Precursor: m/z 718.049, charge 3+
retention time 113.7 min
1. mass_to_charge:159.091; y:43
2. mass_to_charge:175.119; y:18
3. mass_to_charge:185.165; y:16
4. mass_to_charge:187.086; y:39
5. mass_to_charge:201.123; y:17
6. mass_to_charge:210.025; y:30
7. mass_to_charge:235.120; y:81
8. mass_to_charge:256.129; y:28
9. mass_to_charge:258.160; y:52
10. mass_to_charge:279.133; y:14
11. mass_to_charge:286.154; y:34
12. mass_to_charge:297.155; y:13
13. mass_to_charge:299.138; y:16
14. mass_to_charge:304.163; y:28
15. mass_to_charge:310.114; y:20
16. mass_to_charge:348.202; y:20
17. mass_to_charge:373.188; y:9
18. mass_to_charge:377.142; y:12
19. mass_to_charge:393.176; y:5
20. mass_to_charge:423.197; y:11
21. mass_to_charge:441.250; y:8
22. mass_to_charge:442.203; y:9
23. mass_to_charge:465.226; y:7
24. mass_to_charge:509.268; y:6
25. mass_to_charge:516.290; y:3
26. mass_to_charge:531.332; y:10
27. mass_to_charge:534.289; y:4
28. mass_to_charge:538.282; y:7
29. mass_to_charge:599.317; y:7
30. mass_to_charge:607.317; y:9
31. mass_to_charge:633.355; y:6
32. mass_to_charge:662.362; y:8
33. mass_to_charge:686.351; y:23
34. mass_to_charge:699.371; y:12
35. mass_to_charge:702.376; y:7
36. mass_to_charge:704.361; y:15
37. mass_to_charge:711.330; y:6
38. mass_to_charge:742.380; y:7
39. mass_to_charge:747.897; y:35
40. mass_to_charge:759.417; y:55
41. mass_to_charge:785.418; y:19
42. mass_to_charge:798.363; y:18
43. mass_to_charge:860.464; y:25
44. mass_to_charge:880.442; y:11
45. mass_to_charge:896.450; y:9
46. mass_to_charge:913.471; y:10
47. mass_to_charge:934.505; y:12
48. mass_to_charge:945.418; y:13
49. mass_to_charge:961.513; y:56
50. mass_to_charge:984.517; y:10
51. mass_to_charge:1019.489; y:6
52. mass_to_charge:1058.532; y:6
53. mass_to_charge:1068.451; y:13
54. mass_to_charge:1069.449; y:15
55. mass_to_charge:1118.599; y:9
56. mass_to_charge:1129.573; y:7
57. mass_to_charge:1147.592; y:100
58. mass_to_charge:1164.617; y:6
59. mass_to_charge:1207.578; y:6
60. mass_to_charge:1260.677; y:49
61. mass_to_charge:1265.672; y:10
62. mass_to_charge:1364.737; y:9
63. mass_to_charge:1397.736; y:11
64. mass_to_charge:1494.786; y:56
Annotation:
W immonium 159.091
y1 175.119
int IS 201.123
int PH 235.120
a2 258.160
b2 286.154
int PHL 348.202
b3 373.188
y6 662.362
y12(2+) 699.371
y13(2+) 747.897
y7 759.417
y8 860.464
y9 961.513
y10-H2O 1129.573
y10 1147.592
y11 1260.677
y12 1397.736
y13 1494.786
Match: VWSVSVPHLWTTPMGISVR
Estimated confidence: confident
Mods: none
Chemical formula: C100H154N26O25S
Theoretical neutral mass: 2151.1299 Da
Backbone bonds with an ion: 11 of 18
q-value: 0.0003
Protein match: Cholesteryl ester transfer protein (LOC106560849, A0A1S3KM58)
Taxon: Salmo salar

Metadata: This one is from Salmo salar. Conditions of this sample: material: blood plasma. Digest: trypsin. The experiment used Q Exactive as its mass spectrometer.